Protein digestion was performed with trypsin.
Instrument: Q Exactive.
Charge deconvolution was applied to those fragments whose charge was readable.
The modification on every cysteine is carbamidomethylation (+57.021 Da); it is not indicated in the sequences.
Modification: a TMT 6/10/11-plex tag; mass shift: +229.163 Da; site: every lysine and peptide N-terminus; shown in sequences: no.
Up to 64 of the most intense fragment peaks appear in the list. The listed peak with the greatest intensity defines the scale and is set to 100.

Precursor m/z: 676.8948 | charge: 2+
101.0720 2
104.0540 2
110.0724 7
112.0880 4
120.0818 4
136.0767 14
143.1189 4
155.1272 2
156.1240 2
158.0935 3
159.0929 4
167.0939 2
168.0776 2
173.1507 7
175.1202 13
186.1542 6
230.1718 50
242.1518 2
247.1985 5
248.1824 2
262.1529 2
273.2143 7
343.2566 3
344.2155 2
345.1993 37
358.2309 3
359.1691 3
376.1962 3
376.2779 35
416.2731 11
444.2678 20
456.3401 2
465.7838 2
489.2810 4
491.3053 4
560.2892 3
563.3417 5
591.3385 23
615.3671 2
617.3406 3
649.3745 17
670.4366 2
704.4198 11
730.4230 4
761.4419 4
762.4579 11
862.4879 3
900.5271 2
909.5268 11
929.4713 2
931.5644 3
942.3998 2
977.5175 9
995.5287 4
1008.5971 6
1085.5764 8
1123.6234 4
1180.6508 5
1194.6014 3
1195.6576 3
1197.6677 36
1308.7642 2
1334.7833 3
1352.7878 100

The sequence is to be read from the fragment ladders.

The precursor's neutral mass is 1351.775 Da, given m/z 676.8948 and charge 2+.

y series, C-terminal end first, starting from the mass of water plus a proton (19.018):
y1 376.2779: +357.2601 = K(+229.16)
y2 491.3053: +115.0274 = D
y4 649.3745: +158.0692 = maybe A + S, or G + T; order not shown
y5 762.4579: +113.0834 = L/I
y6 909.5268: +147.0689 = F
y7 1008.5971: +99.0703 = V
Beyond the last y ion, up to the whole peptide (MH+): 344.19 = D with the terminal +229.16

b series, N-terminal residue first, counted from a proton (1.007):
b1 345.1993: +344.1920 = D with the terminal +229.16
b2 444.2678: +99.0685 = V
b3 591.3385: +147.0707 = F
b4 704.4198: +113.0813 = L/I
b5 761.4419: +57.0221 = G
b6 862.4879: +101.0460 = T
b7 977.5175: +115.0296 = D
Between the last b ion and the whole peptide (MH+ - H2O): 357.25 = K(+229.16)

The matched peptide is DVFLGTDK, calculated mass 1351.775 Da. Note that the steps do not separate L from I.

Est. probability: 0.99
Ion assignments: y(1) +K at 376.2779, y(2) +D at 491.3053, y(4) +GT at 649.3745, y(5) +L at 762.4579, y(6) +F at 909.5268, y(7) +V at 1008.5971, b(1) +D at 345.1993, b(2) +V at 444.2678, b(3) +F at 591.3385, b(4) +L at 704.4198, b(5) +G at 761.4419, b(6) +T at 862.4879, b(7) +D at 977.5175, a(2) at 416.2731, a(3) at 563.3417, prec at 1352.7878, immonium F at 120.0818, tag ion at 230.1718